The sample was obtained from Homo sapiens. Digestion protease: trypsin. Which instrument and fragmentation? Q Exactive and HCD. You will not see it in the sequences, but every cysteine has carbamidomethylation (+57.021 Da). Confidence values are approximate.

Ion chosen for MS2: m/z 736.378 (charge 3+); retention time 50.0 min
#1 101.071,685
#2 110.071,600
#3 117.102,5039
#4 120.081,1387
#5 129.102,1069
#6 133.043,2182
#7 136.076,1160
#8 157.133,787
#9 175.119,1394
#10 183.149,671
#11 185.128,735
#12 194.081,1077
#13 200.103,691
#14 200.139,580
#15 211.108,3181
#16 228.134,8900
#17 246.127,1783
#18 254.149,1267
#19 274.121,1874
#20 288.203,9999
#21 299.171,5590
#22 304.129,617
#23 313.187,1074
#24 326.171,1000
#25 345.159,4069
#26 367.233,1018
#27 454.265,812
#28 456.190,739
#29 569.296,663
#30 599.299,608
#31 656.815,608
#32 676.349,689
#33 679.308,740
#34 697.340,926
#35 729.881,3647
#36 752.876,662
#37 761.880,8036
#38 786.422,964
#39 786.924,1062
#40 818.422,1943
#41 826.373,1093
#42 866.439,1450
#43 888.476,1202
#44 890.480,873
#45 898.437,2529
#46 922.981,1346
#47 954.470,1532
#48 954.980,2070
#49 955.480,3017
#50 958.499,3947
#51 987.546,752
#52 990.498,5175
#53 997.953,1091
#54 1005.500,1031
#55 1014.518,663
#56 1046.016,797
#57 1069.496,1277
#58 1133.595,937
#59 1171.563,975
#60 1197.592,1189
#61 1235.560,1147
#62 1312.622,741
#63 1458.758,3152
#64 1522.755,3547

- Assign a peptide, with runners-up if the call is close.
  VQALCLPLDKDKFEM[Oxidation]DLR (confident)

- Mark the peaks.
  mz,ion
101.071,imm Q
120.081,imm F
133.043,imm C(cam)
157.133,internal AL-CO
175.119,y1
185.128,internal AL
200.103,internal QA
200.139,a2
211.108,b2-NH3
228.134,b2
246.127,internal LC-CO
274.121,internal LC
288.203,y2
299.171,b3
313.187,internal QAL
326.171,internal PLD
345.159,internal ALC
454.265,internal PLDK
569.296,internal PLDKD
599.299,y9^2
656.815,y10^2
679.308,y5
729.881,y12-CH4SO^2
752.876,y12-H2O^2
761.880,y12^2
786.422,y13-CH4SO^2
786.924,y13-CH4SO^2 isotope
818.422,y13^2
826.373,y6
866.439,y14-CH4SO^2
898.437,y14^2
922.981,y15-CH4SO^2
954.470,y7
954.980,y15^2
955.480,y15^2 isotope
958.499,y16-CH4SO^2
990.498,y16^2
1005.500,y8-CH4SO
1046.016,y17-NH3^2
1069.496,y8
1133.595,y9-CH4SO
1197.592,y9
1312.622,y10
1458.758,y12-CH4SO
1522.755,y12